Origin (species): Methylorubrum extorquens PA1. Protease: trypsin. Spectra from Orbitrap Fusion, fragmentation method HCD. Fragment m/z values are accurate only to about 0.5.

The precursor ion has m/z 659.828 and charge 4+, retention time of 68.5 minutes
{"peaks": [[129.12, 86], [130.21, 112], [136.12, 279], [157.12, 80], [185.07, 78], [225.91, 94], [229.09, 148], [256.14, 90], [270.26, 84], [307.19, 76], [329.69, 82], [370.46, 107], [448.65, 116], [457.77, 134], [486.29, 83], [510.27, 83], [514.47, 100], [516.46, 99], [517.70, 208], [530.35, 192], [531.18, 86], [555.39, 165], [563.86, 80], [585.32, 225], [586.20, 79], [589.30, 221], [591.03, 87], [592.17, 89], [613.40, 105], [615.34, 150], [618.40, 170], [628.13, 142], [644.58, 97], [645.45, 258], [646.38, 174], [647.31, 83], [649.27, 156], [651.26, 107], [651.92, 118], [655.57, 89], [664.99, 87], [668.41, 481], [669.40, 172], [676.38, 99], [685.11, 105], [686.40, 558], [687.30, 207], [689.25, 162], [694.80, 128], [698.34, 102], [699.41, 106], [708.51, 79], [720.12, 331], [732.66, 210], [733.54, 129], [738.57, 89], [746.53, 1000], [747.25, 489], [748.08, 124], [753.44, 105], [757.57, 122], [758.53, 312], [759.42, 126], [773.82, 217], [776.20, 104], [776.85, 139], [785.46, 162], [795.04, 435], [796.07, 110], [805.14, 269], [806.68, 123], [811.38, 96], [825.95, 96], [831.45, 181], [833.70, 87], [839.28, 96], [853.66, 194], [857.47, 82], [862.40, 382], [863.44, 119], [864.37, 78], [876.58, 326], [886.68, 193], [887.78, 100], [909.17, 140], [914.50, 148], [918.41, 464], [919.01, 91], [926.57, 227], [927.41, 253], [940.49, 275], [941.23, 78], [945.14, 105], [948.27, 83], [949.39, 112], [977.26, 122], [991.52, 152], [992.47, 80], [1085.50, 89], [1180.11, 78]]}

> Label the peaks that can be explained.
530.35 (y4), 645.45 (y5 +D), 831.45 (y7 +VS), 991.52 (y8 +C[+57.0215]), 720.12 (y11(2+) +NFW), 805.14 (y13(2+) +GL), 862.40 (y14(2+) +N), 926.57 (y15(2+) +E), 708.51 (y18(3+) +ATV), 270.26 (b2 +IR), 585.32 (b5 +EDA), 686.40 (b6 +T), 785.46 (b7 +V), 914.50 (b8 +E), 457.77 (b8(2+)), 1085.50 (b10 +NG), 129.12 (y1-H2O), 668.41 (b6-H2O), 486.29 (a4), 531.18 (y4 13C), 586.20 (b5 13C), 687.30 (b6 13C), 992.47 (y8 13C)

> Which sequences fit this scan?
IREDATVENGLNFWC[+57.0215]VSDNLRK - 99%

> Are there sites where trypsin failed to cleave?
Yes; the enzyme missed 2, after R2 and R21.

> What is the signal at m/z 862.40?
The identity of the m/z 862.40 peak is y14(2+): the last 14 residues (NGLNFWCVSDNLRK), charge 2+.

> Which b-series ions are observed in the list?
b2, b5, b6, b7, b8 and b10.

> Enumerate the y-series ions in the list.
y4, y5, y7, y8, y11, y13, y14, y15 and y18.